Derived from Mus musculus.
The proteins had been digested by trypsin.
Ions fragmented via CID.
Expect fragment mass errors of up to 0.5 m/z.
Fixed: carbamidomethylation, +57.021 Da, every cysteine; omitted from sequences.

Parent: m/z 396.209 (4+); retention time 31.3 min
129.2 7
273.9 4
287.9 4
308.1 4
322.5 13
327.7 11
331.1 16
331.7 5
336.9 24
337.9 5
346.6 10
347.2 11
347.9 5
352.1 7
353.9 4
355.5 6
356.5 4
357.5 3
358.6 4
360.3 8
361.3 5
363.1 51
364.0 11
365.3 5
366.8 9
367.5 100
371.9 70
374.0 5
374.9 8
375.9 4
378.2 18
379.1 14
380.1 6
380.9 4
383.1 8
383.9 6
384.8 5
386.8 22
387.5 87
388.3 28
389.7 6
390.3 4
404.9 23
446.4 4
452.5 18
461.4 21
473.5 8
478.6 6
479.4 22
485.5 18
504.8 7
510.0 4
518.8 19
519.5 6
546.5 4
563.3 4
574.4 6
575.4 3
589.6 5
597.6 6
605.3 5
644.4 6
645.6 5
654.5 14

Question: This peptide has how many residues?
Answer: 13 residues long.

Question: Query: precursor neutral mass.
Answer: Multiplying (m/z − 1.00728) by 4 gives a neutral mass of 1580.807 Da.

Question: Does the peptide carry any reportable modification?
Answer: Yes, namely phosphorylation on S3.

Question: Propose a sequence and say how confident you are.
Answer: KHS(ph)LDLPHGELKK (almost certain, 99%)

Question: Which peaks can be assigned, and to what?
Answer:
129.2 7 ?
273.9 4 ?
287.9 4 ?
308.1 4 ?
322.5 13 ?
327.7 11 ?
331.1 16 b5²⁺ or b8-H2O³⁺
331.7 5 ?
336.9 24 b8³⁺
337.9 5 ?
346.6 10 ?
347.2 11 ?
347.9 5 ?
352.1 7 ?
353.9 4 ?
355.5 6 ?
356.5 4 ?
357.5 3 ?
358.6 4 ?
360.3 8 ?
361.3 5 ?
363.1 51 ?
364.0 11 ?
365.3 5 ?
366.8 9 ?
367.5 100 ?
371.9 70 precursor-H3PO4⁴⁺
374.0 5 ?
374.9 8 ?
375.9 4 ?
378.2 18 ?
379.1 14 ?
380.1 6 ?
380.9 4 ?
383.1 8 ?
383.9 6 ?
384.8 5 ?
386.8 22 ?
387.5 87 b7-H3PO4²⁺ or b6²⁺
388.3 28 ?
389.7 6 ?
390.3 4 ?
404.9 23 y7²⁺
446.4 4 ?
452.5 18 ?
461.4 21 y8²⁺
473.5 8 ?
478.6 6 ?
479.4 22 b12³⁺ or y12-H2O³⁺
485.5 18 y12³⁺
504.8 7 ?
510.0 4 ?
518.8 19 y9²⁺
519.5 6 ?
546.5 4 ?
563.3 4 b5-H3PO4
574.4 6 y5
575.4 3 ?
589.6 5 ?
597.6 6 ?
605.3 5 b11-H3PO4²⁺
644.4 6 ?
645.6 5 ?
654.5 14 b11²⁺

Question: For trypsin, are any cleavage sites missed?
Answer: Total missed: 2 (after K1 and K12).